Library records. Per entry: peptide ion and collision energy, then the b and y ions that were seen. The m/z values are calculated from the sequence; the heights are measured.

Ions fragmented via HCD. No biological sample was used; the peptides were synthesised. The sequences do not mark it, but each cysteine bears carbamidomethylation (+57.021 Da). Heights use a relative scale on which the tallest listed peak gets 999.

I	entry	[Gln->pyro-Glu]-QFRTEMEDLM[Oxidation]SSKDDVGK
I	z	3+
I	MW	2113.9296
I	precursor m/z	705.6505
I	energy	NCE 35
M/Z,Intensity,Annotation
147.113,260,y(1)
204.134,420,y(2)
259.108,40,b(2)
303.203,280,y(3)
374.695,30,y(7)²⁺
388.673,10,b(6)²⁺
415.209,50,b(3)
418.230,120,y(4)
453.195,30,b(7)²⁺
491.729,80,y(9)²⁺
510.708,30,b(8)²⁺
516.257,90,b(4)
533.257,130,y(5)
548.271,60,y(10)²⁺
567.250,20,b(9)²⁺
605.785,20,y(11)²⁺
645.299,360,b(5)
661.352,80,y(6)
748.384,130,y(7)
776.340,260,b(6)
835.416,310,y(8)
849.361,30,b(14)²⁺
905.382,180,b(7)
906.874,100,b(15)²⁺
982.451,70,y(9)
1020.409,999,b(8)
1133.493,220,b(9)
1210.562,10,y(11)
1280.529,30,b(10)
1367.561,10,b(11)
1454.593,10,b(12)
$$$$

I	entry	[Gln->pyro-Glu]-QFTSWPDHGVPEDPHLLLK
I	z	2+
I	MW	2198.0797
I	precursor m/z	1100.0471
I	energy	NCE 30
M/Z,Intensity,Annotation
147.113,40,y(1)
260.197,60,y(2)
360.155,40,b(3)
373.281,120,y(3)
447.187,70,b(4)
486.365,100,y(4)
623.424,30,y(5)
633.267,30,b(5)
677.878,90,y(12)²⁺
720.477,999,y(6)
783.917,280,y(14)²⁺
835.504,30,y(7)
857.368,320,b(15)²⁺
876.957,30,y(15)²⁺
913.910,190,b(16)²⁺
970.452,210,b(17)²⁺
982.405,120,b(8)
1026.994,80,b(18)²⁺
1039.427,150,b(9)
1061.599,509,y(9)
1138.495,480,b(10)
1160.667,30,y(10)
1217.689,120,y(11)
1354.748,60,y(12)
1364.591,50,b(12)
1469.775,20,y(13)
1479.618,579,b(13)
1566.828,130,y(14)
1576.670,20,b(14)
1713.729,30,b(15)
$$$$

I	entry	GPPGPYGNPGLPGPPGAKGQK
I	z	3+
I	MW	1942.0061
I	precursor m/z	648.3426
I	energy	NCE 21
M/Z,Intensity,Annotation
155.081,230,b(2)
252.134,40,b(3)
309.156,90,b(4)
391.730,90,y(8)²⁺
468.767,839,y(10)²⁺
525.309,20,y(11)²⁺
569.272,30,b(6)
602.346,40,y(13)²⁺
685.399,60,y(7)
687.878,30,y(15)²⁺
740.336,40,b(8)
782.452,60,y(8)
817.936,210,y(17)²⁺
839.473,40,y(9)
846.447,160,y(18)²⁺
894.410,160,b(10)
894.973,999,y(19)²⁺
936.526,250,y(10)
1007.495,280,b(11)
1161.569,30,b(13)
$$$$

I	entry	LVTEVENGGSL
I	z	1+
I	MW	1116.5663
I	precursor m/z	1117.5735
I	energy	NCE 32
M/Z,Intensity,Annotation
213.160,569,b(2)
219.134,110,y(2)
314.207,330,b(3)
443.250,999,b(4)
447.220,150,y(5)
542.318,290,b(5)
576.262,130,y(6)
671.361,170,b(6)
785.404,80,b(7)
842.425,120,b(8)
$$$$

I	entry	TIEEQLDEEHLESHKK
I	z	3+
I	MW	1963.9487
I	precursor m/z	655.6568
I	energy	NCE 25
M/Z,Intensity,Annotation
215.139,240,b(2)
344.182,40,b(3)
473.224,10,b(4)
499.299,10,y(4)
568.788,20,y(9)²⁺
626.302,50,y(10)²⁺
682.844,70,y(11)²⁺
746.873,60,y(12)²⁺
811.394,160,y(13)²⁺
875.916,999,y(14)²⁺
932.458,20,y(15)²⁺
$$$$

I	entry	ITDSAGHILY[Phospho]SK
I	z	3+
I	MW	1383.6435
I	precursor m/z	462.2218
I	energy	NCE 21
M/Z,Intensity,Annotation
215.139,130,b(2)
449.215,20,y(7)²⁺
477.174,20,y(3)
484.734,30,y(8)²⁺
528.250,120,y(9)²⁺
585.763,879,y(10)²⁺
590.259,40,y(4)
636.287,999,y(11)²⁺
682.315,10,b(7)
703.343,20,y(5)
$$$$

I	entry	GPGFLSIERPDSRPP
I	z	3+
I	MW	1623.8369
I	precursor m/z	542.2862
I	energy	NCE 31
M/Z,Intensity,Annotation
155.081,150,b(2)
212.103,200,b(3)
359.171,80,b(4)
369.224,70,y(3)
412.722,200,y(7)²⁺
472.255,50,b(5)
477.244,90,y(8)²⁺
533.786,200,y(9)²⁺
559.287,10,b(6)
577.302,959,y(10)²⁺
585.301,170,b(11)²⁺
633.844,999,y(11)²⁺
707.378,190,y(12)²⁺
735.889,490,y(13)²⁺
824.437,30,y(7)
$$$$